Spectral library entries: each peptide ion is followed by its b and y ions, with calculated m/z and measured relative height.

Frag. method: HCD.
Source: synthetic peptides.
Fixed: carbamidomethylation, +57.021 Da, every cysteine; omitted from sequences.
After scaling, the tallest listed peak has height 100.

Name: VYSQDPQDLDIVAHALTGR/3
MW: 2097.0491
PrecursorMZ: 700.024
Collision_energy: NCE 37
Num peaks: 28
175.119 11 y1
232.140 13 y2
263.139 47 b2
327.688 15 y6^2+
333.188 21 y3
350.171 7 b3
363.206 6 y7^2+
412.741 7 y8^2+
446.272 29 y4
469.283 8 y9^2+
517.309 55 y5
526.796 5 y10^2+
583.338 7 y11^2+
593.257 5 b5
640.852 13 y12^2+
654.368 70 y6
704.881 10 y13^2+
725.405 100 y7
753.407 57 y14^2+
810.921 7 y15^2+
824.474 81 y8
918.466 3 y17^2+
937.558 49 y9
1052.585 62 y10
1165.669 27 y11
1280.696 40 y12
1408.754 8 y13
1505.807 11 y14

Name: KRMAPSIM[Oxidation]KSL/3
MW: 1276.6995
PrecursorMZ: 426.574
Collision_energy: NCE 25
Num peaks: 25
132.102 31 y1
208.626 3 b3^2+
219.134 31 y2
244.144 16 b4^2+
247.636 5 y4^2+
285.203 4 b2
292.671 73 b5^2+
304.178 23 y5^2+
336.187 54 b6^2+
347.229 25 y3
392.729 41 b7^2+
396.220 76 y7^2+
416.244 4 b3
466.246 18 b8^2+
487.281 67 b4
494.264 100 y4
530.294 48 b9^2+
573.810 51 b10^2+
575.310 14 y10^2+
607.348 41 y5
671.366 38 b6
694.380 50 y6
784.450 14 b7
791.433 16 y7
931.485 10 b8

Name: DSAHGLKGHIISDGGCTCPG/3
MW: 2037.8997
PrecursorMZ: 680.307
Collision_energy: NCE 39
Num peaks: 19
173.092 100 y2
203.066 3 b2
333.123 4 y3
411.162 9 b4
452.225 5 b9^2+
468.184 10 b5
508.767 10 b10^2+
565.309 8 b11^2+
581.268 7 b6
608.825 2 b12^2+
666.339 4 b13^2+
694.849 3 b14^2+
709.363 4 b7
723.360 6 b15^2+
766.384 2 b8
803.376 1 b16^2+
903.443 5 b9
1016.527 4 b10
1129.611 3 b11

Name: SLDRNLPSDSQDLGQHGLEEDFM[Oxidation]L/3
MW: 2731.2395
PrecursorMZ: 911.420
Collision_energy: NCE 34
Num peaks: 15
132.102 10 y1
279.137 60 y2
472.251 68 b4
586.294 61 b5
699.378 98 b6
882.419 23 b16^2+
883.463 20 b8
910.930 42 b17^2+
967.472 25 b18^2+
998.490 76 b9
1154.028 100 b21^2+
1213.581 26 b11
1227.562 16 b22^2+
1328.608 56 b12
1626.772 32 b15

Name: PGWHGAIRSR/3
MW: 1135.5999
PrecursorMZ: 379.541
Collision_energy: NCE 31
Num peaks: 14
155.081 6 b2
175.119 9 y1
239.614 1 b4^2+
262.151 2 y2
330.201 15 y6^2+
341.161 2 b3
398.730 52 y7^2+
418.252 1 y3
491.770 24 y8^2+
520.281 100 y9^2+
531.336 1 y4
602.373 1 y5
659.395 10 y6
796.454 2 y7

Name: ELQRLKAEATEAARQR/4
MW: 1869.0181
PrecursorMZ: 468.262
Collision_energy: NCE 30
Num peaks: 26
175.119 6 y1
243.134 3 b2
265.662 1 y4^2+
301.180 15 y5^2+
303.178 2 y2
365.701 2 y6^2+
368.191 2 y10^3+
371.193 1 b3
410.890 3 y11^3+
416.225 11 y7^2+
420.259 6 b7^2+
448.585 1 y12^3+
451.744 52 y8^2+
484.780 2 b8^2+
500.618 11 y13^3+
516.265 46 y9^2+
523.290 1 b14^3+
543.304 72 y14^3+
551.784 100 y10^2+
565.976 1 b15^3+
580.999 20 y15^3+
615.831 9 y11^2+
640.378 4 b5
672.373 2 y12^2+
730.395 2 y6
768.473 4 b6

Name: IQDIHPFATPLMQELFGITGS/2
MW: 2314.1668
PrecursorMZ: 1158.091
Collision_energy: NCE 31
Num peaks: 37
106.050 2 y1
163.071 8 y2
242.150 34 b2
264.119 90 y3
357.177 55 b3
377.203 13 y4
434.225 14 y5
560.793 23 b10^2+
581.293 32 y6
607.320 100 b5
617.335 45 b11^2+
682.855 26 b12^2+
694.377 9 y7
704.373 7 b6
746.884 37 b13^2+
811.406 83 b14^2+
851.441 15 b7
867.948 13 b15^2+
922.478 32 b8
923.464 11 y17^2+
941.482 3 b16^2+
951.478 2 y9
969.993 8 b17^2+
1023.526 66 b9
1026.535 1 b18^2+
1037.519 1 y19^2+
1077.059 1 b19^2+
1105.569 1 b20^2+
1120.579 10 b10
1233.663 49 b11
1292.656 2 y12
1364.703 40 b12
1464.740 1 y14
1492.762 12 b13
1621.804 21 b14
1734.888 12 b15
1881.957 2 b16

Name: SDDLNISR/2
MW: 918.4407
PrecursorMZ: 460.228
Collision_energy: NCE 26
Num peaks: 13
175.119 8 y1
203.066 44 b2
262.151 37 y2
318.093 64 b3
375.235 32 y3
416.712 1 y7^2+
431.177 4 b4
489.278 99 y4
545.220 4 b5
602.362 45 y5
658.304 2 b6
717.389 100 y6
832.416 14 y7